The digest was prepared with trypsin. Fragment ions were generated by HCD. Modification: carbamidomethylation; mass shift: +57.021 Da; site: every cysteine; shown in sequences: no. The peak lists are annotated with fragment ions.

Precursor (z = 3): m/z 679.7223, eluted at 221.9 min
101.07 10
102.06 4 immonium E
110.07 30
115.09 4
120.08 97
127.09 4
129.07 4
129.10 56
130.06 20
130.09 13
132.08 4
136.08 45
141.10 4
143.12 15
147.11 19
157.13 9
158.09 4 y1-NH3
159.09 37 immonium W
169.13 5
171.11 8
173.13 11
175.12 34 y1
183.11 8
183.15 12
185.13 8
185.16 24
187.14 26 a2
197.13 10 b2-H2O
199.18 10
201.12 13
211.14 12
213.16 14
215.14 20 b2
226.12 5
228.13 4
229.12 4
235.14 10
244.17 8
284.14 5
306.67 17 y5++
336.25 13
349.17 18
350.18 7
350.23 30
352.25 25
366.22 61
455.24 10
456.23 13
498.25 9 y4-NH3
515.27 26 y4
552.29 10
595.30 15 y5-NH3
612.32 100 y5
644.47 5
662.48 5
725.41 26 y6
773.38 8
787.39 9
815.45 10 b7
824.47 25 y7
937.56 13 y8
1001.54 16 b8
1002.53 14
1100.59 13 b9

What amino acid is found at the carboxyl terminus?
Arginine, i.e. R.

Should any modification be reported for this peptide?
No reportable modification.

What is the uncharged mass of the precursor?
2036.145 Da, the result of (m/z minus 1.00728) times 3.

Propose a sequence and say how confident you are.
TLLKTEEWVLVLPPWGR
Certainty: firm

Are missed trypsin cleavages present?
1 left uncut: after K4.